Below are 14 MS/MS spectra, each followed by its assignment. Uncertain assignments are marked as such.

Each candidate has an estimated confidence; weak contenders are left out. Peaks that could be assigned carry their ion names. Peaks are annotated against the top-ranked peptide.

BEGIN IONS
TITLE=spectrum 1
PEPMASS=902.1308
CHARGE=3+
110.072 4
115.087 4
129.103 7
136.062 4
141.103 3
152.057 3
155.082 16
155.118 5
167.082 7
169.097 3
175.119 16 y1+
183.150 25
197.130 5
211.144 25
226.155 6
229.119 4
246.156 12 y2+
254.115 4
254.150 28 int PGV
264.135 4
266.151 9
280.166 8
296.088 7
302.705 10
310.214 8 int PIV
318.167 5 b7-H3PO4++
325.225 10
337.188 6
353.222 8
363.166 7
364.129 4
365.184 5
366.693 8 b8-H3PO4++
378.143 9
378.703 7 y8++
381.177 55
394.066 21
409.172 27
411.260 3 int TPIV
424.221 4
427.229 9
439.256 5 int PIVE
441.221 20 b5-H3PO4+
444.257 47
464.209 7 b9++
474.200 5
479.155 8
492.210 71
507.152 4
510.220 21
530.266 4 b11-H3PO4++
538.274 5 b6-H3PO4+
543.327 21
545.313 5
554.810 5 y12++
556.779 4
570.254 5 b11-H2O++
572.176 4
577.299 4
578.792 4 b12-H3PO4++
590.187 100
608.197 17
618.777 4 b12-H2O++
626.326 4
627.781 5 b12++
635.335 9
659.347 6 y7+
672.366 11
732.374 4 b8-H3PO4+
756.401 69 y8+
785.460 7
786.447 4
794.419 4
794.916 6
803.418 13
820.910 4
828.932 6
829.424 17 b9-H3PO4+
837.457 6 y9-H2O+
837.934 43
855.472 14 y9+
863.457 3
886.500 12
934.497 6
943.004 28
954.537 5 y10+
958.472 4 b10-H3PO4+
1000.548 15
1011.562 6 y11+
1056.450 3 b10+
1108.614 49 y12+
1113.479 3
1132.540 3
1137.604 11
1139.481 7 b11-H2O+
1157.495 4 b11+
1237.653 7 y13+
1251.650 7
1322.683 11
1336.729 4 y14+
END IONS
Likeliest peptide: ASRGS[+79.9663]PPPPETPIVEPGVVPGGGIEAR as its M+1 isotope
Conf.: more likely than not, 80%
Alternative assignments: AS[+79.9663]RGSPPPPETPIVEPGVVPGGGIEAR as its M+1 isotope (less likely, 10%)
Same sequence; the site is what is uncertain.
Source protein: Fso1 (so, Q7SDK1)
Observed mass: 2703.371 Da (M+1 peak)

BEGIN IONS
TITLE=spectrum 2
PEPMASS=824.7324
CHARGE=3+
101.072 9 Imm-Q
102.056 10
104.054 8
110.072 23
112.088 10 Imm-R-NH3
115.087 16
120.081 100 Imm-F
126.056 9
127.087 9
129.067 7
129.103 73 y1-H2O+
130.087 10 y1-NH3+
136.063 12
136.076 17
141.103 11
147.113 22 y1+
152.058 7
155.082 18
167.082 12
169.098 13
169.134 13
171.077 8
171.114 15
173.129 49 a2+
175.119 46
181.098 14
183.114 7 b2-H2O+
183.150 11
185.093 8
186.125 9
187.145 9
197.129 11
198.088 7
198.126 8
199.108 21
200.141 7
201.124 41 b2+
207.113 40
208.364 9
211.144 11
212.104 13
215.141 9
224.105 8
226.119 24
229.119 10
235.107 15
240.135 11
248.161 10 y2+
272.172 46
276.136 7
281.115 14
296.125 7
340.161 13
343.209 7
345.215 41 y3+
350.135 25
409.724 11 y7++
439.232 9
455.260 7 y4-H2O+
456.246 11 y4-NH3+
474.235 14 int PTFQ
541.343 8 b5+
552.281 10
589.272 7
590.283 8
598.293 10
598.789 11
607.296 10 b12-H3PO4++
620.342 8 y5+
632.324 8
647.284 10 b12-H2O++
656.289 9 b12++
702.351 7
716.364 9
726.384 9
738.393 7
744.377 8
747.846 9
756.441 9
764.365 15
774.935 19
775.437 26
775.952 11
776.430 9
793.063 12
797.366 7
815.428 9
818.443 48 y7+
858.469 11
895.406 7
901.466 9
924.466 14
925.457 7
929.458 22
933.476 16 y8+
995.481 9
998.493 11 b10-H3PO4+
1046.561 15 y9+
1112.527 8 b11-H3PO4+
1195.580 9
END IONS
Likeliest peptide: SLLARAS[+79.9663]SDDNTILDPTFQPTK as its M+2 isotope
Conf.: about even, 50%
Alternative assignments: SLLARASS[+79.9663]DDNTILDPTFQPTK as its M+2 isotope (about even, 40%); SLLARASSDDNT[+79.9663]ILDPTFQPTK as its M+2 isotope (less likely, 5%)
Same sequence; the site is what is uncertain.
Source protein: 26S proteasome regulatory subunit RPN2 (rpn-2, Q7S0G3)
Observed mass: 2471.175 Da (M+2 peak)

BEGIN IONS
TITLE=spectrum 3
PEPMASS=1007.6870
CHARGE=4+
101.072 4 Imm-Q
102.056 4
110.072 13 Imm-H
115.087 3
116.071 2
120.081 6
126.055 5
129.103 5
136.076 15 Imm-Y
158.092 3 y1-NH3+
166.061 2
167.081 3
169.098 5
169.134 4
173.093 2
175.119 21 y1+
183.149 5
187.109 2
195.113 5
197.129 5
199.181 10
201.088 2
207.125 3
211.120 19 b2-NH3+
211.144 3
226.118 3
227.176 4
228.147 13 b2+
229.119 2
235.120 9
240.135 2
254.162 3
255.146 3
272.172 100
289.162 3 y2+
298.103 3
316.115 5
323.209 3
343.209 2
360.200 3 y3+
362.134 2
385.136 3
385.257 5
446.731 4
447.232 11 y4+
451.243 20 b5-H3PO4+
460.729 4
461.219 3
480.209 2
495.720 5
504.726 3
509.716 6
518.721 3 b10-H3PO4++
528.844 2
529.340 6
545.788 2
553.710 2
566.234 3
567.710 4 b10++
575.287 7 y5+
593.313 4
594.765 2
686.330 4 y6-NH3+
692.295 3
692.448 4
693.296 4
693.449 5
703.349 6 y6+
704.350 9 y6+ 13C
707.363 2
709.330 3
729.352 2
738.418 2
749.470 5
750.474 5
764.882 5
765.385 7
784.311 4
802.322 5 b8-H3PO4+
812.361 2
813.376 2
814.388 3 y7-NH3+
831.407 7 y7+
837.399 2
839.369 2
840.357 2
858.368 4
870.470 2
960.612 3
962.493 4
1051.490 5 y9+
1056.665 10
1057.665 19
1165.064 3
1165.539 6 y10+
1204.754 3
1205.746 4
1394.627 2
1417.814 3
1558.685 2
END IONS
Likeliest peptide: ARPGS[+79.9663]PSS[+79.9663]PHIGLGVMSPTHDGGIYNDNGYQQQSANR as its M+2 isotope
Conf.: about even, 55%
Alternative assignments: ARPGS[+79.9663]PS[+79.9663]SPHIGLGVMSPTHDGGIYNDNGYQQQSANR as its M+2 isotope (less likely, 15%); ARPGS[+79.9663]PS[+79.9663]SPHIGLGVMSPTHDGGIYN[+0.9840]DNGYQQQSANR as its M+1 isotope (less likely, 10%)
Observed mass: 4026.719 Da (M+2 peak)

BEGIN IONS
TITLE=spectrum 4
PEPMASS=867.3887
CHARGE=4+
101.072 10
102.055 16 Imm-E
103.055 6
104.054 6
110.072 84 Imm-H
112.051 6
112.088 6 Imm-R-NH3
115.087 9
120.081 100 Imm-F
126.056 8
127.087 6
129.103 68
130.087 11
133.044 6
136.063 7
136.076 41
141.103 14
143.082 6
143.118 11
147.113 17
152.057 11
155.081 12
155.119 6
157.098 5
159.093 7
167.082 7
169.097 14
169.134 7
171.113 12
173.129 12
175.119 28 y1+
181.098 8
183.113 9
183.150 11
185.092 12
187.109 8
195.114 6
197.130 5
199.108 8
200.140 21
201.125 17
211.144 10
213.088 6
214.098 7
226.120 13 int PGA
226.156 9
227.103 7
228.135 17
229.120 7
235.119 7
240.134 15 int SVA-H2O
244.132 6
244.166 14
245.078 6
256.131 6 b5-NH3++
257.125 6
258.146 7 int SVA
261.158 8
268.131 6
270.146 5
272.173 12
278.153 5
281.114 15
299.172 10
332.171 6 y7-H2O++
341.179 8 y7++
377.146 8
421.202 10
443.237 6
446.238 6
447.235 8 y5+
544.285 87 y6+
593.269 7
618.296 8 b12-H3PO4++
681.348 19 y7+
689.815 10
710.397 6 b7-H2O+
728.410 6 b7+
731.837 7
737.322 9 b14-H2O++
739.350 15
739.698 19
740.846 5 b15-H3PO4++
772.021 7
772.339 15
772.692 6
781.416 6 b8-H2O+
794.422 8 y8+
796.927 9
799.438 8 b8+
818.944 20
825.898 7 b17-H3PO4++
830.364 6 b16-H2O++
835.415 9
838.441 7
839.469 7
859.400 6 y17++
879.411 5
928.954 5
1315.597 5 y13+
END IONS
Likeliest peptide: RGSNLSIAHS[+79.9663]DDGTSVATTEAGDDSFLHPGASGR as its M+1 isotope
Conf.: about even, 40%
Alternative assignments: RGSNLS[+79.9663]IAHSDDGTSVATTEAGDDSFLHPGASGR as its M+1 isotope (less likely, 25%); RGS[+79.9663]NLSIAHSDDGTSVATTEAGDDSFLHPGASGR as its M+1 isotope (less likely, 20%)
Same sequence; the site is what is uncertain.
Source protein: DENN domain-containing protein (NCU03364, V5IPS0)
Observed mass: 3465.526 Da (M+1 peak)

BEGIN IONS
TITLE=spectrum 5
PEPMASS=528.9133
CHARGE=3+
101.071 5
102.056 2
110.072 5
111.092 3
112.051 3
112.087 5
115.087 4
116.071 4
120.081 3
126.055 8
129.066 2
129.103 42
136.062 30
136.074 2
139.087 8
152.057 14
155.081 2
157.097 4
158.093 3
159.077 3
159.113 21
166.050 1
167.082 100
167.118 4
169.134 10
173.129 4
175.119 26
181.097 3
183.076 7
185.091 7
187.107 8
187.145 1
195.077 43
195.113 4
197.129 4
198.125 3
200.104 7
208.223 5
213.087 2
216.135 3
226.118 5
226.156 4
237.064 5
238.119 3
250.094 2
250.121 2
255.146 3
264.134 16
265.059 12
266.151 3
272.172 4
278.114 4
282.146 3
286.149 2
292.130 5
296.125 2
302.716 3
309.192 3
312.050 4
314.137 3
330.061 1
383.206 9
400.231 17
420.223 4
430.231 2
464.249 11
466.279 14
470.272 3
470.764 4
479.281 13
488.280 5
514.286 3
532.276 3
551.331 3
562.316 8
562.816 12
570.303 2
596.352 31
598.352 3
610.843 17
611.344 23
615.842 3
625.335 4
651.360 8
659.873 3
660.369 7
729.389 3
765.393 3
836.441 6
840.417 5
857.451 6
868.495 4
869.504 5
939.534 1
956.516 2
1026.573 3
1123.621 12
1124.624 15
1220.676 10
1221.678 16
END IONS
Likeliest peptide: unassigned
Observed mass: 1583.718 Da

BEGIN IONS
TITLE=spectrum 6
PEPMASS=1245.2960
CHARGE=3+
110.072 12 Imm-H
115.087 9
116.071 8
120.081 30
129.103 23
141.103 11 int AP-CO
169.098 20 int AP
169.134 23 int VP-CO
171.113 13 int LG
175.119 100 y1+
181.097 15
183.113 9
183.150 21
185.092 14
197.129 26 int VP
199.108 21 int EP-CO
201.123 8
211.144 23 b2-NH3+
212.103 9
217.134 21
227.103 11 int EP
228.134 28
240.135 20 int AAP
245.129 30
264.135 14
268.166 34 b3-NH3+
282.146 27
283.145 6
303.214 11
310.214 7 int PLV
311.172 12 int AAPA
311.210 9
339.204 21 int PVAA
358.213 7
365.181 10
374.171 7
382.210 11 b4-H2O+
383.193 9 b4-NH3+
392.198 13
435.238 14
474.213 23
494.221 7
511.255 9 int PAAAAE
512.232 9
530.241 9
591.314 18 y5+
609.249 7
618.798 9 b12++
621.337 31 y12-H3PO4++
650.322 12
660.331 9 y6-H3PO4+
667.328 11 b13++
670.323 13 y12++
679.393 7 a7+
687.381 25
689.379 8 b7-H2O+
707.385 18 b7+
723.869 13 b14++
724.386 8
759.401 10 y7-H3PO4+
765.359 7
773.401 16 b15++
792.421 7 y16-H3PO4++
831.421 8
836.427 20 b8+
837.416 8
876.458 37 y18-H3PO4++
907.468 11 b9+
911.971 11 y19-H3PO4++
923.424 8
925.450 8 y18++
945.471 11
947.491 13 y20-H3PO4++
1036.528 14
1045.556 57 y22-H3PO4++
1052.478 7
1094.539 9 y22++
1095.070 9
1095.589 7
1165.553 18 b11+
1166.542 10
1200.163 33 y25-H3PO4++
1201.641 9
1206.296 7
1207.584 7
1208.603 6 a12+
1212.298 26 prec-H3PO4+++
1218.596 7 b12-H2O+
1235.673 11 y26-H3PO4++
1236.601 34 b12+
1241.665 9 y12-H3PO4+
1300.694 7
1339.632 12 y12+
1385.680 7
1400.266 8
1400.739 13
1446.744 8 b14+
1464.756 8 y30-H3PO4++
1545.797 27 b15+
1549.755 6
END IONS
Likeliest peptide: VKGDLGHEAEEAPLVPVAAPAAAAEPAASRVS[+79.9663]STLDR as its M+1 isotope
Conf.: more likely than not, 75%
Alternative assignments: VKGDLGHEAEEAPLVPVAAPAAAAEPAASRVSS[+79.9663]TLDR as its M+1 isotope (less likely, 5%); VKGDLGHEAEEAPLVPVAAPAAAAEPAAS[+79.9663]RVSSTLDR as its M+1 isotope (less likely, 5%)
Same sequence; the site is what is uncertain.
Source protein: Coatomer subunit delta (NCU00493, Q7RWT5)
Observed mass: 3732.866 Da (M+1 peak)

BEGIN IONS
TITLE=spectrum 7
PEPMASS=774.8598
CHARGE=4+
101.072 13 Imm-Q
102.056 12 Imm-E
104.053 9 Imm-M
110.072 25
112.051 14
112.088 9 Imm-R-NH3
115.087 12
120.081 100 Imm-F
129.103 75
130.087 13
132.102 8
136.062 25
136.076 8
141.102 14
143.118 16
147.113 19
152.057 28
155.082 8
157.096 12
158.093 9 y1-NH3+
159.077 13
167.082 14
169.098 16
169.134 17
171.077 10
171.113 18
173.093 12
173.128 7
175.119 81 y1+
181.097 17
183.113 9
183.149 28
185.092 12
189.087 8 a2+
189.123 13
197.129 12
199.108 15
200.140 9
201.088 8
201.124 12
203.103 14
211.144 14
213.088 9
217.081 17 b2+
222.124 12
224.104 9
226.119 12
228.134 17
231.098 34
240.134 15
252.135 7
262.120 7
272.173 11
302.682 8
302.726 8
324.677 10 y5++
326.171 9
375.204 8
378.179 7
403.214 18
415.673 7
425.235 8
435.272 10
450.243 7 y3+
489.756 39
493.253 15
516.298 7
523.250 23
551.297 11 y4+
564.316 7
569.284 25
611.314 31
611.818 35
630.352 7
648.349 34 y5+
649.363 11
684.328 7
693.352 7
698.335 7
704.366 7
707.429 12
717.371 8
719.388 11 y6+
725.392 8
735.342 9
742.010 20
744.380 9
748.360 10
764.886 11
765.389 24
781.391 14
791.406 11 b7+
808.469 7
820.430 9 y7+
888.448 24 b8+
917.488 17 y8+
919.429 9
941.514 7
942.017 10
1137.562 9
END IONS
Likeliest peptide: TDSAFLRPVLMS[+79.9663]SASFSEGDPTAPTFQR as its M+1 isotope
Conf.: less likely, 30%
Alternative assignments: TDSAFLRPVLMSS[+79.9663]ASFSEGDPTAPTFQR as its M+1 isotope (less likely, 20%); TDSAFLRPVLMSSAS[+79.9663]FSEGDPTAPTFQR as its M+1 isotope (less likely, 15%); TDSAFLRPVLMSSASFS[+79.9663]EGDPTAPTFQR as its M+1 isotope (less likely, 15%)
Same sequence; the site is what is uncertain.
Observed mass: 3095.410 Da (M+1 peak)

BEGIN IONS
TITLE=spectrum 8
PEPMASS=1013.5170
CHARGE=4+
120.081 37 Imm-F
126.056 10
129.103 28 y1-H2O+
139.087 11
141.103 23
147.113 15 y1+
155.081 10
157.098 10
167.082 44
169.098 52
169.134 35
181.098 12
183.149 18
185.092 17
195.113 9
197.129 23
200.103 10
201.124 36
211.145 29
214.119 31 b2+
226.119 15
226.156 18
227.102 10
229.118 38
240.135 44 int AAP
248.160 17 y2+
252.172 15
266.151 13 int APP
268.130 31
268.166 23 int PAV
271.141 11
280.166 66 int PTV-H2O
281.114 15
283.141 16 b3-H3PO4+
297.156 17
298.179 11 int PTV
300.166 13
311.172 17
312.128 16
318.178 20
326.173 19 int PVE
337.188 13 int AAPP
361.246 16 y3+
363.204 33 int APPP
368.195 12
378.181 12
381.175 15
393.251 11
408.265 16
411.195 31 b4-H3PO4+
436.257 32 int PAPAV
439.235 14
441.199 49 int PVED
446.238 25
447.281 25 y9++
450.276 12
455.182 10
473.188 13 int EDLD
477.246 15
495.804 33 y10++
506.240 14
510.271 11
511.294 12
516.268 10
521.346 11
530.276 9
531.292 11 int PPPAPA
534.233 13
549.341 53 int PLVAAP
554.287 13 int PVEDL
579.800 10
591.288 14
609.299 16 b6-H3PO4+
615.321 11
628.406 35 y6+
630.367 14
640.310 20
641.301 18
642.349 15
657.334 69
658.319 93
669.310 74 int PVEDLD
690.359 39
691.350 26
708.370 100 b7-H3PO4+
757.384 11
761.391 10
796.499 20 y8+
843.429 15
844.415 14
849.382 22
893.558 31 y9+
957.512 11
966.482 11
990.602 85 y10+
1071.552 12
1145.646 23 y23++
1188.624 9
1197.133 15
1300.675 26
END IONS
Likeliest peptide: VNS[+79.9663]QPTVPVEDLDPSTPGPEPFSHPLVAAPPPAPAVITK as its M+2 isotope
Conf.: more likely than not, 65%
Alternative assignments: VNSQPT[+79.9663]VPVEDLDPSTPGPEPFSHPLVAAPPPAPAVITK as its M+2 isotope (less likely, 15%); VNSQPTVPVEDLDPST[+79.9663]PGPEPFSHPLVAAPPPAPAVITK as its M+2 isotope (less likely, 5%)
Same sequence; the site is what is uncertain.
Source protein: Ubiquitin carboxyl-terminal hydrolase (NCU08378, V5IQ34)
Observed mass: 4050.039 Da (M+2 peak)

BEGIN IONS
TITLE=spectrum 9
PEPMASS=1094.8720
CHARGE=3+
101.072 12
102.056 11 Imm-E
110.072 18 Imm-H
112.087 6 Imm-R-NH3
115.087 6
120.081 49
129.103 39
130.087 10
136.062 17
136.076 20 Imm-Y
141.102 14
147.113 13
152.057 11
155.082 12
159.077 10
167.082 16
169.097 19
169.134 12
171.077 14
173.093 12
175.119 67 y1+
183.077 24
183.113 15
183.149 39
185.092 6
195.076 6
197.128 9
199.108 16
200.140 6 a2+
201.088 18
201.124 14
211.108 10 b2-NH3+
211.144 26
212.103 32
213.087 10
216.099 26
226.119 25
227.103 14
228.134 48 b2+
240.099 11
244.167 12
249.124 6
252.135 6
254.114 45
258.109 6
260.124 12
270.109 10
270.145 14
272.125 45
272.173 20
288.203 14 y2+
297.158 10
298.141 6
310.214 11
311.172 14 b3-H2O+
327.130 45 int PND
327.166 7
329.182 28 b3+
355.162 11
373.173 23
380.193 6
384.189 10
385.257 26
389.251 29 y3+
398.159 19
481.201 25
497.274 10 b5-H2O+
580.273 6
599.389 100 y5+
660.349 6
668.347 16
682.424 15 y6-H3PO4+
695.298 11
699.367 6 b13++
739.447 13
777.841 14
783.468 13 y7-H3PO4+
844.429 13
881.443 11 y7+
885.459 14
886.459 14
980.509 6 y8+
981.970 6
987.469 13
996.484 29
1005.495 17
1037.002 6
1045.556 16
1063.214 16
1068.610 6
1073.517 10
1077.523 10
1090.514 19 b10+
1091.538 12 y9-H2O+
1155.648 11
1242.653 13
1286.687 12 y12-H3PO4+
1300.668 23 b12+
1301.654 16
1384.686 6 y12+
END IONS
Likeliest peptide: LNTSVYSSHTPLPNDATVSSTEVTT[+79.9663]PITIR as its M+1 isotope
Conf.: highly likely, 85%
Alternative assignments: none
Chemical formula: C138H226N37O53P
Theoretical neutral mass: 3280.5864 Da
Source protein: Microtubule associated protein (NCU02411, Q7S473)
Observed mass: 3281.594 Da (M+1 peak)

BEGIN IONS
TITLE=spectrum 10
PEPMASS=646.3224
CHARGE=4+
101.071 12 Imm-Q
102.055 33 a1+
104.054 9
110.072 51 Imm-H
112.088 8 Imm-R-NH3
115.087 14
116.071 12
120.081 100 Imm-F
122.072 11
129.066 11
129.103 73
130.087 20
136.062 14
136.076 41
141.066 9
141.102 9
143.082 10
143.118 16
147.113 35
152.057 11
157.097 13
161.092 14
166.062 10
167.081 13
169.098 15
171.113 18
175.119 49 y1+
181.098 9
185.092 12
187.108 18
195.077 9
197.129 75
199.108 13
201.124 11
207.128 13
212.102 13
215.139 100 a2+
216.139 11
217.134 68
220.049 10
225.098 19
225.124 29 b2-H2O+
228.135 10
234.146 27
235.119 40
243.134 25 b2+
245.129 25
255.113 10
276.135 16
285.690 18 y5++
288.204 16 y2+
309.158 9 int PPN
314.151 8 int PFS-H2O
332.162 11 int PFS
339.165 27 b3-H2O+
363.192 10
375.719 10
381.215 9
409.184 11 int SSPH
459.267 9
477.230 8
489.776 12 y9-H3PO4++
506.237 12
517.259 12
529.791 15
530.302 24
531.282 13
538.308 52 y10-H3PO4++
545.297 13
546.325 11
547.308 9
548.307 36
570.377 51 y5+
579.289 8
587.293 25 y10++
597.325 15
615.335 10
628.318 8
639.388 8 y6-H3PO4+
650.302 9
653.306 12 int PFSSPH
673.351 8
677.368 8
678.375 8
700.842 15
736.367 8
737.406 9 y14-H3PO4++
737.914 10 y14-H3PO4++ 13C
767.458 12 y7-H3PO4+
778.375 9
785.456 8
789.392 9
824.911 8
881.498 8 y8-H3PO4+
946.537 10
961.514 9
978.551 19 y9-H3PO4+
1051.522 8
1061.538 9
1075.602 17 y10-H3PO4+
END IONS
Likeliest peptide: ELNPFSSPHPTLSPPNQS[+79.9663]PGKLR as its M+2 isotope
Conf.: more likely than not, 80%
Alternative assignments: none
Observed mass: 2581.260 Da (M+2 peak)

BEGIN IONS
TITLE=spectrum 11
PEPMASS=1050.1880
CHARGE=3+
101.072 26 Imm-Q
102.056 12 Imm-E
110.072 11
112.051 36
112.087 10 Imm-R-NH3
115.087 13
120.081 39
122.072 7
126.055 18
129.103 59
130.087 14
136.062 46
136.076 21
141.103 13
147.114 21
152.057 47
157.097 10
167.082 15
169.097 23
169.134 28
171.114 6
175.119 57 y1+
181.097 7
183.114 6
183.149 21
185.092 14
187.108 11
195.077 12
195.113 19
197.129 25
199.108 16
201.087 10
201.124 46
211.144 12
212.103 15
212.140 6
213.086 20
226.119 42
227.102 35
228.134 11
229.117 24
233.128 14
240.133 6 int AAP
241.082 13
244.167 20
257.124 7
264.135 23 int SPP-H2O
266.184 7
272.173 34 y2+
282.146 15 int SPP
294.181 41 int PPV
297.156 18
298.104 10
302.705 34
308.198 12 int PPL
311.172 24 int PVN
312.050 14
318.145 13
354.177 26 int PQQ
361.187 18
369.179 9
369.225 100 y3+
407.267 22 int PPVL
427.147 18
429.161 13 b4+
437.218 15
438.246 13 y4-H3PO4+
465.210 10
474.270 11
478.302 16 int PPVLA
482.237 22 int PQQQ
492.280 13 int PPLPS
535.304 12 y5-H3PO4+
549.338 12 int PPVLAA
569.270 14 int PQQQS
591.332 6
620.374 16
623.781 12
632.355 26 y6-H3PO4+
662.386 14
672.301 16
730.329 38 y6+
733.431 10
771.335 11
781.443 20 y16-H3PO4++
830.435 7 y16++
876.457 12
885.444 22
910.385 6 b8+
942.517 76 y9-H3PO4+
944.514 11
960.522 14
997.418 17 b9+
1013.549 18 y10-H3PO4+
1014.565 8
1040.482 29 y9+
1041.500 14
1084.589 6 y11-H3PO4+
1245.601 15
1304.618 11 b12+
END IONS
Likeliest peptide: SDPEPQQQSPPLPSPPVLAAAPVNPPS[+79.9663]PPR as its M+1 isotope
Conf.: highly likely, 90%
Alternative assignments: none
Chemical formula: C137H216N37O46P
Theoretical neutral mass: 3146.5438 Da
Source protein: Uncharacterized protein (NCU04590, Q1K651)
Observed mass: 3147.542 Da (M+1 peak)

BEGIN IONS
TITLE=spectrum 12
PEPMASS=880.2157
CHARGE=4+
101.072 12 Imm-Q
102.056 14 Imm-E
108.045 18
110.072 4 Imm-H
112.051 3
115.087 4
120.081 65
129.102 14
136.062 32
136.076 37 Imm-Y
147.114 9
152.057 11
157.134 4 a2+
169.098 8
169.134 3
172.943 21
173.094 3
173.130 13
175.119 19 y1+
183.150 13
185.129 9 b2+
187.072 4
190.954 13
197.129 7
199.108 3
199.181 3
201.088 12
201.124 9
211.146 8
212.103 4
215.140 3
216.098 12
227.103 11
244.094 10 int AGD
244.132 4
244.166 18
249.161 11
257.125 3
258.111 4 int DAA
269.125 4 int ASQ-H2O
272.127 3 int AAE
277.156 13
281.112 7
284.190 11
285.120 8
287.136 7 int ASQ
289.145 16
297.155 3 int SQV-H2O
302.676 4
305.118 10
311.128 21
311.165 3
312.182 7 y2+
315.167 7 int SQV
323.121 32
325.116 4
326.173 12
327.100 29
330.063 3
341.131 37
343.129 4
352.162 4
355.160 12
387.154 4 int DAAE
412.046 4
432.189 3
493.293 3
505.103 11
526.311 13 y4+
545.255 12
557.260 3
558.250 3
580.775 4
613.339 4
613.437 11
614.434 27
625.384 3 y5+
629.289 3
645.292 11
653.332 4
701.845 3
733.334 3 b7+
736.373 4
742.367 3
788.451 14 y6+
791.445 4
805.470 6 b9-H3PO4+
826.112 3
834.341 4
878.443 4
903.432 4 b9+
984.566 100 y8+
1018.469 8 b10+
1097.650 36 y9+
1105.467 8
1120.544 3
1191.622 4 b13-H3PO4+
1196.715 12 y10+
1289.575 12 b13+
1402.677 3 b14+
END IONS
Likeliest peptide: IAPGS[+79.9663]QVGLDAAELIYLAGDASQVLPVYVTIHR as its M+1 isotope
Conf.: highly likely, 90%
Alternative assignments: none
Chemical formula: C156H251N40O50P
Theoretical neutral mass: 3515.8065 Da
Source protein: Nonselective cation channel protein (NCU04465, Q7RYE2)
Observed mass: 3516.834 Da (M+1 peak)

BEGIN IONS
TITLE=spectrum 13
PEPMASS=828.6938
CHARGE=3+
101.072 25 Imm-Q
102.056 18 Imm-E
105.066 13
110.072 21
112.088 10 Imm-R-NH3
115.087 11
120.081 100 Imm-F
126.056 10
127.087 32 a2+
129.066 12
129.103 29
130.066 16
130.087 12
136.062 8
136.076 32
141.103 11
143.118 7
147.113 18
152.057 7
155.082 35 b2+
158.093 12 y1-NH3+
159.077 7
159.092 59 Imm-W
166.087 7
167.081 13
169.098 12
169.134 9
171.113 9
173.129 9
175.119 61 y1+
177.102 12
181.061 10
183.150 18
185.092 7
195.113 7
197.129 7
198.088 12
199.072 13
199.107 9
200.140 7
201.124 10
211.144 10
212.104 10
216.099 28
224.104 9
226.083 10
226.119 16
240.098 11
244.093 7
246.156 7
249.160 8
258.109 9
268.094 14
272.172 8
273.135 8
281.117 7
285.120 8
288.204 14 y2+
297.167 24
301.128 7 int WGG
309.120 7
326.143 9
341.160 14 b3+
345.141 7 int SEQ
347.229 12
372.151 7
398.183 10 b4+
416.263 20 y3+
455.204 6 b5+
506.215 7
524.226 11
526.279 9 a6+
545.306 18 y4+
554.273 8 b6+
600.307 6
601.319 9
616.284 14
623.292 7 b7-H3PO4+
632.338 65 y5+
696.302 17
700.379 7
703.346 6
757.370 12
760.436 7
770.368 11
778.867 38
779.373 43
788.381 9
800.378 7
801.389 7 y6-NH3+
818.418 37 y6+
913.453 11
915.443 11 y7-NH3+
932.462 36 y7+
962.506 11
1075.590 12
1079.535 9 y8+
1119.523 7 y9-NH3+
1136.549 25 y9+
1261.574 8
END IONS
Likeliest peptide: GPWGGVS[+79.9663]PGTN[+0.9840]EQGFNWSEQLR
Conf.: about even, 55%
Alternative assignments: GPWGGVS[+79.9663]PGTNEQGFNWSEQLR as its M+1 isotope (less likely, 20%); GPWGGVS[+79.9663]PGTNEQ[+0.9840]GFNWSEQLR (less likely, 10%)
The 1 Da shift has two readings: isotope or deamidation.
Source protein: Uncharacterized protein (NCU02526, Q7SHT7)
Observed mass: 2483.060 Da

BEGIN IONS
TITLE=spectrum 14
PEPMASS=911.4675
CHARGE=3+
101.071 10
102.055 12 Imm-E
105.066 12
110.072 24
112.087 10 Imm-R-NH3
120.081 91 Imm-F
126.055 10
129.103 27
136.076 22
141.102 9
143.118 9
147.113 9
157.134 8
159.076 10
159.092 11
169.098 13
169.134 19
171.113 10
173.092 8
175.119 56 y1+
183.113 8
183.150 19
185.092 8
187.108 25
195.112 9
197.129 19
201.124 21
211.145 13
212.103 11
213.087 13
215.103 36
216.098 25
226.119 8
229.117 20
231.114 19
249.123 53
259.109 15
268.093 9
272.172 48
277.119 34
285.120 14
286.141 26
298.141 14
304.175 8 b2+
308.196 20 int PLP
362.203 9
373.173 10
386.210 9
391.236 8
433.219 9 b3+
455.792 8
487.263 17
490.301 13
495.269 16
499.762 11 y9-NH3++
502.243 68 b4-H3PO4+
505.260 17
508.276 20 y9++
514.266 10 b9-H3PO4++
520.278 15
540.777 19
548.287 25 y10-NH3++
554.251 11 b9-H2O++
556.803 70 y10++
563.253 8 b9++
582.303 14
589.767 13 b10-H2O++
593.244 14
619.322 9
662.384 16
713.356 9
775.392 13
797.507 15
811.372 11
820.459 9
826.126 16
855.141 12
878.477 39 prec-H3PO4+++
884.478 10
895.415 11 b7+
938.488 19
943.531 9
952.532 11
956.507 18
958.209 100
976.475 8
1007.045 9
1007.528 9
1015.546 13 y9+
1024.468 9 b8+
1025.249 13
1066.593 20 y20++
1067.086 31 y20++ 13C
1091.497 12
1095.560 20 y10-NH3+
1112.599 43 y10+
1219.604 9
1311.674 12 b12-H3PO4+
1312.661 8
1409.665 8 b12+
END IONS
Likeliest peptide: RFES[+79.9663]PVVETAVNPLPPPSANAFRR as its M+1 isotope
Conf.: highly likely, 90%
Alternative assignments: none
Chemical formula: C119H188N35O37P
Theoretical neutral mass: 2730.3643 Da
Source protein: Uncharacterized protein (NCU07238, Q7RWA8)
Observed mass: 2731.381 Da (M+1 peak)

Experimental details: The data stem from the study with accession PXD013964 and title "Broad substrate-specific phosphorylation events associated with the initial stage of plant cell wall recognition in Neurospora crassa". The sample was taken from Neurospora crassa. Protease used: trypsin. Note that the instrument was Q Exactive.